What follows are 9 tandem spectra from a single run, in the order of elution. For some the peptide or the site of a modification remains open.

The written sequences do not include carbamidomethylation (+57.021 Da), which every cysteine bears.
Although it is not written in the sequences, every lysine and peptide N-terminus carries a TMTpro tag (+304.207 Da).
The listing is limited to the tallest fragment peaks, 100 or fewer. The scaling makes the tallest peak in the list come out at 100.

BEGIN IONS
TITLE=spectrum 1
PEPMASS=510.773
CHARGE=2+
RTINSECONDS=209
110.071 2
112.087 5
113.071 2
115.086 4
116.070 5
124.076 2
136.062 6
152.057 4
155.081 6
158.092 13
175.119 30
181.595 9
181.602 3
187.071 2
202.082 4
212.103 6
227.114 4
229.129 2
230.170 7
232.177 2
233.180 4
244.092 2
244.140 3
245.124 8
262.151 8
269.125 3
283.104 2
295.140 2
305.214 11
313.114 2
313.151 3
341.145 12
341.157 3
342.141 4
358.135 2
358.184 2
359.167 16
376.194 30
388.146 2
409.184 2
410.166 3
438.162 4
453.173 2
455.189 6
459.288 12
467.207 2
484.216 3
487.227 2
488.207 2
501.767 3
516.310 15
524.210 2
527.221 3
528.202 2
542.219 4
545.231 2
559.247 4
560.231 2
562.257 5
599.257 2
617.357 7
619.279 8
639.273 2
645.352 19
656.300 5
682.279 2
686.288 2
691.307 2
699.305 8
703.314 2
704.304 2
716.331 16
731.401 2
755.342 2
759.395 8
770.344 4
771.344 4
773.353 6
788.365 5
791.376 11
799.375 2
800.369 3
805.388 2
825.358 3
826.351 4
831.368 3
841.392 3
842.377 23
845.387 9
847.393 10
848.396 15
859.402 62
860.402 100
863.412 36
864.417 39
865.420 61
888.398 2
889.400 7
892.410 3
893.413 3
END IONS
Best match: PGGENSR
P(correct): 99%
Modifications: only the fixed ones; Calculated monoisotopic mass: 1019.5321 Da; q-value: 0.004; Protein match: Sterol carrier protein 2 (Scp2, P32020); Taxon: Mus musculus
Annotation:
112.087: R-NH3 immonium
158.092: y1-NH3
175.119: y1
244.092: internal-GGE
244.140: y2-H2O
245.124: y2-NH3
262.151: y2
305.214: cleaved tag
358.135: internal-GGEN
358.184: y3-H2O
359.167: y3-NH3
376.194: y3
388.146: internal-GENS
459.288: b2
487.227: y4-H2O
488.207: y4-NH3
501.767: parent-H2O++
516.310: b3
545.231: y5-NH3
562.257: y5
617.357: a4
619.279: y6
645.352: b4
731.401: a5
759.395: b5

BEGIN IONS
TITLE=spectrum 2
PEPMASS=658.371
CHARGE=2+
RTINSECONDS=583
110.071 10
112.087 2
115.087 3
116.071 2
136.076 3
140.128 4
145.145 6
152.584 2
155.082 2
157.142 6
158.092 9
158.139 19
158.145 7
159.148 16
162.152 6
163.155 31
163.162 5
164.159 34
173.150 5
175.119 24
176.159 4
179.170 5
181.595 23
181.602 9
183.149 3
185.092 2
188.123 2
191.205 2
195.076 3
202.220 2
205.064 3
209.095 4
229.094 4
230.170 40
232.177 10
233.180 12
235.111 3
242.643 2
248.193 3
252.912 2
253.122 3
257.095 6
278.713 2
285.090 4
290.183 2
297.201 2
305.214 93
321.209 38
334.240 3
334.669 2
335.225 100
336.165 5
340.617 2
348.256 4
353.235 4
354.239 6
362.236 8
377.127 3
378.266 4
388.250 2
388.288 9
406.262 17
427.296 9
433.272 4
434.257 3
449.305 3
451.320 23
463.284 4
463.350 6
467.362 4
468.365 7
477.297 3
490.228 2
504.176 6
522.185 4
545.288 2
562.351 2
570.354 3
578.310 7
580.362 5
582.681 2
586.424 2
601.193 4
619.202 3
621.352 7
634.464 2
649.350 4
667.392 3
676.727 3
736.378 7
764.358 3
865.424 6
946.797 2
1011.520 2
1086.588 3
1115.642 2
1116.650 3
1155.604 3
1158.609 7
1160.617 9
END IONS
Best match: GTS[Formyl]ASEK
P(correct): 40%
Runners-up: none of these (60%)
Annotation:
305.214: cleaved tag
334.240: a1
362.236: b1
451.320: y1
463.284: b2
562.351: y2-H2O
578.310: b3
580.362: y2
621.352: a4
649.350: b4
667.392: y3
736.378: b5
865.424: b6

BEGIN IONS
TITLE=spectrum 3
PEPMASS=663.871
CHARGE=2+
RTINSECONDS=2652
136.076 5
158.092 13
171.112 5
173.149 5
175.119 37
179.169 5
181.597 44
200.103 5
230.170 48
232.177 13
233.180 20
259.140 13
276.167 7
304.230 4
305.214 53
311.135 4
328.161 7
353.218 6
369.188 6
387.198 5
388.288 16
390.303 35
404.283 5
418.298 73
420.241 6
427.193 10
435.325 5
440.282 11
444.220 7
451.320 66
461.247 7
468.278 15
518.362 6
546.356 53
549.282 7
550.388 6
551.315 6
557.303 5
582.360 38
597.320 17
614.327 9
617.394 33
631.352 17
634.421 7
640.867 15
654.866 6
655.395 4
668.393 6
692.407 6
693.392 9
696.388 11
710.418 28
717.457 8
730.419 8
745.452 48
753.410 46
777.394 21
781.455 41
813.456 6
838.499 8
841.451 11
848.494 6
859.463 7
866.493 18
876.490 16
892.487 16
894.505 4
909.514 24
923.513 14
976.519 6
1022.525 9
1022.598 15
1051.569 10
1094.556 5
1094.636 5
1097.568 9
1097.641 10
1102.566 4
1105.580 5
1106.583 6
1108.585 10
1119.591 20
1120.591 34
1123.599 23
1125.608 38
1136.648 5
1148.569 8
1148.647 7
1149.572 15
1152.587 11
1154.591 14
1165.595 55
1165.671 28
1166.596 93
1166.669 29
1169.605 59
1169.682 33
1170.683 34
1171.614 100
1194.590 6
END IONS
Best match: YT[Formyl]VGLGQTR
P(correct): 90%
Modifications: formylation on T2; Calculated monoisotopic mass: 1325.7264 Da; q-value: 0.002; Protein match: Hydroxymethylglutaryl-CoA synthase, mitochondrial (Hmgcs2, P54869); Taxon: Mus musculus
Annotation:
136.076: Y immonium
158.092: y1-NH3
175.119: y1
259.140: y2-NH3
276.167: y2
305.214: cleaved tag
387.198: y3-NH3
440.282: a1
444.220: y4-NH3
461.247: y4
468.278: b1
557.303: y5-NH3
597.320: b2
614.327: y6-NH3
631.352: y6
654.866: parent-H2O++
668.393: a3
696.388: b3
730.419: y7
753.410: b4
838.499: a5
841.451: y8-H2O
859.463: y8
866.493: b5
923.513: b6
1051.569: b7

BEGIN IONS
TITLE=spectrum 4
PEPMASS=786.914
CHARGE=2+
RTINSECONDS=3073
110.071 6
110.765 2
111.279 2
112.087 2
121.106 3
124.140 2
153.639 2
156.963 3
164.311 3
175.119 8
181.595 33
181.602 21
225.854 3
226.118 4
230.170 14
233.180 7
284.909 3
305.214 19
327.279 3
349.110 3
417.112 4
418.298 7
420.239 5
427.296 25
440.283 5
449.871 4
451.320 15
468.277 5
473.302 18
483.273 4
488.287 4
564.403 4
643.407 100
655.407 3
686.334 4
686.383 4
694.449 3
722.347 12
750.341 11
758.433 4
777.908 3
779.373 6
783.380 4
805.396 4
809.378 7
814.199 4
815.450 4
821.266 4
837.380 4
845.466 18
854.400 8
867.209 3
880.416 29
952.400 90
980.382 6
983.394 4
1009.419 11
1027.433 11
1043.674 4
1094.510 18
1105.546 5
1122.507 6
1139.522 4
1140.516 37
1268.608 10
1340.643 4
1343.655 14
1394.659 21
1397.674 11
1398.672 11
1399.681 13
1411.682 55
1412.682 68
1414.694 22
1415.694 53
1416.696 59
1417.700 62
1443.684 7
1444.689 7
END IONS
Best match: YMESDGIK, carrying a sodium ion in place of a proton (+21.982 Da) at an undetermined site
P(correct): 90%
Protein match: Carbamoyl-phosphate synthase [ammonia], mitochondrial (Cps1, Q8C196); Taxon: Mus musculus
Annotation:
305.214: cleaved tag
440.283: a1
451.320: y1
468.277: b1
564.403: y2
758.433: y4
777.908: parent-H2O++
845.466: y5
952.400: b5
1009.419: b6
1094.510: a7
1105.546: y7
1122.507: b7

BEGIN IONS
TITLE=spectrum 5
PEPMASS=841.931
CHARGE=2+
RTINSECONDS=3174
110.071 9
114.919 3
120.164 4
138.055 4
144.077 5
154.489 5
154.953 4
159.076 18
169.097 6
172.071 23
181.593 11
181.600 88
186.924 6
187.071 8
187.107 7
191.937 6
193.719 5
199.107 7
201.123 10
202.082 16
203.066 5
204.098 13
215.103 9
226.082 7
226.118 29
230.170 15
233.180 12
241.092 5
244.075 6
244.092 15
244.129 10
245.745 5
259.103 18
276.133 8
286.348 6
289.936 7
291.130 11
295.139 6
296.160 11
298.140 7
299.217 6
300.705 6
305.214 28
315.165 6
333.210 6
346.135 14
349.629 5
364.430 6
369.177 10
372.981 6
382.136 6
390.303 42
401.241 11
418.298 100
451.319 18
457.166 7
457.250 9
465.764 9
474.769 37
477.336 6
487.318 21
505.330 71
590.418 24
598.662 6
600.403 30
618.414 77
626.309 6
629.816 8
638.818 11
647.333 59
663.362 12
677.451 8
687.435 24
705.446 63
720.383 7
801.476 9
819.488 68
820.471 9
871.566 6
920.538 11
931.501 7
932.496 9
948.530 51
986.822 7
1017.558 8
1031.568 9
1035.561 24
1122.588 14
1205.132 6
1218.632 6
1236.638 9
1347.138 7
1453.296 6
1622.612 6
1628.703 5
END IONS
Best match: ISLSNESSNGVSAN
P(correct): 99%
Modifications: only the fixed ones; Calculated monoisotopic mass: 1681.8443 Da; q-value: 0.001; Protein match: Glycogen phosphorylase, liver form (Pygl, Q9ET01); Taxon: Mus musculus
Annotation:
144.077: internal-NG-CO
159.076: internal-SA
169.097: internal-VS-H2O
172.071: internal-NG
187.071: y2-NH3
187.107: internal-VS
201.123: internal-SL
202.082: internal-SN
204.098: y2
226.082: internal-NE-H2O
226.118: internal-GVS-H2O
241.092: internal-SNG-H2O
244.092: internal-NE
244.129: internal-GVS
259.103: internal-SNG
291.130: y3
305.214: cleaved tag
315.165: internal-LSN
346.135: internal-SSNG
390.303: a1
418.298: b1
477.336: a2
487.318: b2-H2O
505.330: b2
590.418: a3
600.403: b3-H2O
618.414: b3
677.451: a4
687.435: b4-H2O
705.446: b4
801.476: b5-H2O
819.488: b5
920.538: a6
931.501: b6-NH3
932.496: b6-NH3 isotope
948.530: b6
1017.558: b7-H2O
1035.561: b7
1122.588: b8
1218.632: b9-H2O
1236.638: b9

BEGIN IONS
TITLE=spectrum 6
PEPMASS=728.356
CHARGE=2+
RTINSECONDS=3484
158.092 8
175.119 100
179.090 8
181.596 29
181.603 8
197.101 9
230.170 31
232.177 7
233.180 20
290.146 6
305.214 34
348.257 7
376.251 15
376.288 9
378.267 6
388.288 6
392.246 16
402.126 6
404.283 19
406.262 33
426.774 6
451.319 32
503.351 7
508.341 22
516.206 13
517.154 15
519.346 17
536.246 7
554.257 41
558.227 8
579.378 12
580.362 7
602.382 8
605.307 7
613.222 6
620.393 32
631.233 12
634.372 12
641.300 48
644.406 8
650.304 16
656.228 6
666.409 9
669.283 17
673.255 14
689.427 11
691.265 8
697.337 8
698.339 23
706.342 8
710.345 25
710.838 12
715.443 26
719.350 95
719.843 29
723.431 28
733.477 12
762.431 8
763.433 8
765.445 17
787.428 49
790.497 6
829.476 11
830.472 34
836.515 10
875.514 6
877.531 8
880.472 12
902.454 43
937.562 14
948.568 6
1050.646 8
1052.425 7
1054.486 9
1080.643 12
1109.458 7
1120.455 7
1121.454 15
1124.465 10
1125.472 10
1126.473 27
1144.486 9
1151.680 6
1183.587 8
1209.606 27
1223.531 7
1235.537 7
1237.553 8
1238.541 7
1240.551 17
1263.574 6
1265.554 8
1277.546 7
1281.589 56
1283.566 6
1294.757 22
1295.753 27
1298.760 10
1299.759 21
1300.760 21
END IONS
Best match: VVFDDTYDR, carrying a sodium ion in place of a proton (+21.982 Da) at an undetermined site
P(correct): 90%
Protein match: Carbonic anhydrase 3 (Ca3, P16015); Taxon: Mus musculus
Annotation:
158.092: y1-NH3
175.119: y1
290.146: y2
305.214: cleaved tag
376.288: a1
404.283: b1
503.351: b2
517.154: internal-D[Cation:Na]DTY
536.246: y4-H2O
554.257: y4
669.283: y5
719.350: parent-H2O++
719.843: parent-NH3++
787.428: b4
902.454: b5
1052.425: y8
1263.574: b8-H2O
1281.589: b8

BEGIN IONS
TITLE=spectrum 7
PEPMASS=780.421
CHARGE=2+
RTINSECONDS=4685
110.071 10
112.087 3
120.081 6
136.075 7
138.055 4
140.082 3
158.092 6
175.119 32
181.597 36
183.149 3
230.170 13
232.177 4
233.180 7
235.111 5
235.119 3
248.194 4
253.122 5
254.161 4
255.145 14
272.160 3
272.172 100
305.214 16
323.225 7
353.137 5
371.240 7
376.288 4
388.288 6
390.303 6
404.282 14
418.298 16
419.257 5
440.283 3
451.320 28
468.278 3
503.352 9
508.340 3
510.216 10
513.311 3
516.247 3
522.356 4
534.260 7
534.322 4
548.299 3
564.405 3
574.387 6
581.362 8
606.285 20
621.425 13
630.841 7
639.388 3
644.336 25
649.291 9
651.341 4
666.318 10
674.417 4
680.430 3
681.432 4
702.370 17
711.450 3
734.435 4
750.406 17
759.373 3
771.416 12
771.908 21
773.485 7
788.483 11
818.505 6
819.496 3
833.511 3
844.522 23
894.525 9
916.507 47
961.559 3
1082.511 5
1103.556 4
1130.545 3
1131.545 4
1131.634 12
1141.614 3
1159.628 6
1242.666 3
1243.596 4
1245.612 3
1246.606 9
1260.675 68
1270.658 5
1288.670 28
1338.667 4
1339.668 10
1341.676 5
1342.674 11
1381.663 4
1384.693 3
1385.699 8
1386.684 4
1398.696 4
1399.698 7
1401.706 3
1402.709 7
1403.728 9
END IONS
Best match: IYVVDVGSEPR + a sodium ion in place of a proton (+21.982 Da) (site open)
P(correct): 90%
Annotation:
112.087: R-NH3 immonium
136.075: Y immonium
158.092: y1-NH3
175.119: y1
254.161: y2-H2O
255.145: y2-NH3
272.172: y2
305.214: cleaved tag
390.303: a1
418.298: b1
581.362: b2
644.336: y6
680.430: b3
771.416: parent-H2O++
771.908: parent-NH3++
916.507: b5
1131.634: a8
1141.614: b8-H2O
1159.628: b8
1260.675: a9
1270.658: b9-H2O
1288.670: b9

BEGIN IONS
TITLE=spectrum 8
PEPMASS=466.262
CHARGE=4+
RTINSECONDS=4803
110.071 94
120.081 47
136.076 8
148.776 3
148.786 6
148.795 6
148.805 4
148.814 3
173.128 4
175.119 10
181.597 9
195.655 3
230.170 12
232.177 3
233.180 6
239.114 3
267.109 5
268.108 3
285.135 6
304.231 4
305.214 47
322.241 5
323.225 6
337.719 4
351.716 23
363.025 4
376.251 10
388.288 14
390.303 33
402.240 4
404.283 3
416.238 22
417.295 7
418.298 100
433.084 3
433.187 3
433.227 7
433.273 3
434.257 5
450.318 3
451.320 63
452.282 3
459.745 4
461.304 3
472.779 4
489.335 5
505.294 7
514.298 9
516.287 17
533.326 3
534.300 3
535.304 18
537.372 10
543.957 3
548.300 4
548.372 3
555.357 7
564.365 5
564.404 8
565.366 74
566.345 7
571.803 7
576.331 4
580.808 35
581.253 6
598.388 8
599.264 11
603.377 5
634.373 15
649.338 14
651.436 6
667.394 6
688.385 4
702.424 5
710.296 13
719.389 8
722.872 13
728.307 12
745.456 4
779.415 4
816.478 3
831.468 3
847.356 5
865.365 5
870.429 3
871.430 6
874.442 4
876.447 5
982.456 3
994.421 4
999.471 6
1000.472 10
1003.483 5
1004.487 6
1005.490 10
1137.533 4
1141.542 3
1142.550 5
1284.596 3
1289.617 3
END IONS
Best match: unknown

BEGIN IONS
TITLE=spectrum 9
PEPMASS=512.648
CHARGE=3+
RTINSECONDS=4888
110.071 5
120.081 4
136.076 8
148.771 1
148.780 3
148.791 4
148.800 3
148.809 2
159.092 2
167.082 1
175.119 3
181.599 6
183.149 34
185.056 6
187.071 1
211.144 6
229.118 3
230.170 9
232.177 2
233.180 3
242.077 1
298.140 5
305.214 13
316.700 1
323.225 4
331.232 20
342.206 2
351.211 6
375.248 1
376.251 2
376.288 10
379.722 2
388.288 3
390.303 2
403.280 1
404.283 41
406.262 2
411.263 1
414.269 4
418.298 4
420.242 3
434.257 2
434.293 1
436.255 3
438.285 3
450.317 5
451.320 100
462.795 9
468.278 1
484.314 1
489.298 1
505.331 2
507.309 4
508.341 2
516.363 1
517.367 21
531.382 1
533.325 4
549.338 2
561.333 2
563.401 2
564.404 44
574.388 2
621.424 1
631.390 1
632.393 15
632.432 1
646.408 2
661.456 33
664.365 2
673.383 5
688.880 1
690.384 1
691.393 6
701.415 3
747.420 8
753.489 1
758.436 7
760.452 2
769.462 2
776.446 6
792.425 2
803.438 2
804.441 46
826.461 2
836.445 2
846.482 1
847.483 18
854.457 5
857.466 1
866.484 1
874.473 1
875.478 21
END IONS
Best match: VLDS[Formyl]GAPIK
P(correct): 75%
Runners-up: none of these (25%)
Annotation:
183.149: internal-PI-CO
211.144: internal-PI
229.118: internal-LD
305.214: cleaved tag
331.232: y3++
376.288: a1
404.283: b1
434.293: y1-NH3
451.320: y1
517.367: b2
564.404: y2
632.393: b3
661.456: y3
747.420: b4
776.446: a5
804.441: b5
847.483: a6
857.466: b6-H2O
875.478: b6

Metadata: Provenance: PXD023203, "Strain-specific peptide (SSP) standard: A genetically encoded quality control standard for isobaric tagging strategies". The biological material was derived from Mus musculus. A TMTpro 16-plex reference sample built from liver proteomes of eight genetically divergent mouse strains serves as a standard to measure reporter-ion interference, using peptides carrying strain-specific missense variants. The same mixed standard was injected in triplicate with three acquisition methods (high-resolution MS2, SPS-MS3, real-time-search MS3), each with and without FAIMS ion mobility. Sample conditions: material: liver; mixed channels: liver from 8 mouse strains (129S1/SvImJ, A/J, C57BL/6J, CAST/EiJ, NOD/ShiLtJ, NZO/HlLtJ, PWK/PhJ, WSB/EiJ). Proteolytic enzyme: trypsin. Peptides were fragmented with HCD and the spectra were recorded on Orbitrap Eclipse.